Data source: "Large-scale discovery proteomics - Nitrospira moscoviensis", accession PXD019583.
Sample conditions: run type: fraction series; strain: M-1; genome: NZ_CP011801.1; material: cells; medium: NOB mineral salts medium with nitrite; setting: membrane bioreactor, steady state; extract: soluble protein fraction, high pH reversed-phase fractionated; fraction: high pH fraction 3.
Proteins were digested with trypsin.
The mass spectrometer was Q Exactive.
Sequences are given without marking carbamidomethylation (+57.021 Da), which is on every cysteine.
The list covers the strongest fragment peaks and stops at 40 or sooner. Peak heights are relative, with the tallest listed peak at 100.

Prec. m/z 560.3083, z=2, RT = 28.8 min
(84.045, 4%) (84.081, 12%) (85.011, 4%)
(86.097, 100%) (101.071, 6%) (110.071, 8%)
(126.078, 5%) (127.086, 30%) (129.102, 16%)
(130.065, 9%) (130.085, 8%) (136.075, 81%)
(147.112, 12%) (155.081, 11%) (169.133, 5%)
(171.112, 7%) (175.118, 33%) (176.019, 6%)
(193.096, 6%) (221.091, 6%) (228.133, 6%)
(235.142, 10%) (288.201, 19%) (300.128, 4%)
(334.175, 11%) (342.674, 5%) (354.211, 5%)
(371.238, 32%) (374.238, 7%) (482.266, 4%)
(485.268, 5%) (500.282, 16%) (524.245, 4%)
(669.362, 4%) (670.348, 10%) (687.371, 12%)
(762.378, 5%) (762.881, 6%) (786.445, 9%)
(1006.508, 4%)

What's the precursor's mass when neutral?
From (m/z − 1.00728) × 2 we get 1118.602 Da.

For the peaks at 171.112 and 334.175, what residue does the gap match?
The gap comes to 163.063. The residue that fits is tyrosine (Y), residue mass 163.063.

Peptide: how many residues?
Its length is 10 residues.

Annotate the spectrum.
immonium Q-17 at 84.045, immonium K-17 at 84.081, immonium L/I at 86.097, immonium Q at 101.071, y1-18 at 129.102, y1-17 at 130.085, immonium Y at 136.075, y1 at 147.112, b2 at 171.112, internal GY-28 at 193.096, internal GY at 221.091, internal VQ at 228.133, internal GQN at 300.128, b3 at 334.175, y3 at 374.238, y4-17 at 485.268, y6-17 at 670.348, y6 at 687.371, y7 at 786.445

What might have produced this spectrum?
IGYVQGQNLK [very high]

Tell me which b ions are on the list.
b2 and b3.